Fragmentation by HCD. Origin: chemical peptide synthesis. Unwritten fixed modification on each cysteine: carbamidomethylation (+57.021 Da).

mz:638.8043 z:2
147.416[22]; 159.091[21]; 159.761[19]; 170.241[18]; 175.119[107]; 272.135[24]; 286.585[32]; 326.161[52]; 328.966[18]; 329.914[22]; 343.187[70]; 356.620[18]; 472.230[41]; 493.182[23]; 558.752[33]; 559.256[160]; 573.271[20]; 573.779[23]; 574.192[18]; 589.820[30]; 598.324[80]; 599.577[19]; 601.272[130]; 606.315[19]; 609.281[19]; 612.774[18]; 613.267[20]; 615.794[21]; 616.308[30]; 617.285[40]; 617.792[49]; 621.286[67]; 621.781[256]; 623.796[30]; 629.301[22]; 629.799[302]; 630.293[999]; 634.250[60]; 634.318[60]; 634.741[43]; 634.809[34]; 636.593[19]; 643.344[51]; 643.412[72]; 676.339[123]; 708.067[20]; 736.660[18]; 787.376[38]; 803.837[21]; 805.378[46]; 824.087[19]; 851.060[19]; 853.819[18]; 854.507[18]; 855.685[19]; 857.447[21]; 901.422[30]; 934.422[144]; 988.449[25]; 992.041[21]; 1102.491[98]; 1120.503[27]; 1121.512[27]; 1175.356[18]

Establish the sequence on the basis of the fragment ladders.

Since the precursor at m/z 638.8043 has charge 2+, its neutral mass is 1275.594 Da.

y-ion series, C-terminus onward, starting at 19.018 (water plus a proton):
y1 175.119: +156.101 = R
y(n) 676.339: +501.220 = a gap (residues unknown)
y(n) 805.378: +129.039 = E
y(n) 934.422: +129.044 = E
Subtracting the last y ion from MH+: 342.18 = a gap that may be R + W (this step gives no order)

b series, reading in from the N-terminus, initial value a proton (1.007):
b2 343.187: +342.180 = a gap that may be R + W (this step gives no order)
b3 472.230: +129.043 = E
b4 601.272: +129.042 = E
b6 787.376: +186.104 = a gap that may be S + V (this step gives no order)
b7 901.422: +114.046 = N
b8 988.449: +87.027 = S
b9 1102.491: +114.042 = N
The gap from the last b ion to the whole peptide (MH+, less water) is 156.10, which corresponds to R

Partial sequence: [gap 342.180]EE[gap 186.104]NSNR.

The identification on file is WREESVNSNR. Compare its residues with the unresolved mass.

Gap 342.180 -> WR (342.180)
Gap 186.104 -> SV (186.100)
Whole peptide: calculated 1275.596 Da, measured 1275.594.

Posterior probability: 99%
Ions assigned:
- 159.091: imm W
- 175.119: y1
- 272.135: y2-NH3
- 326.161: b2-NH3
- 343.187: b2
- 472.230: b3
- 601.272: b4
- 629.799: p-H2O^2
- 630.293: p-NH3^2
- 676.339: y6
- 787.376: b6
- 805.378: y7
- 901.422: b7
- 934.422: y8
- 988.449: b8
- 1102.491: b9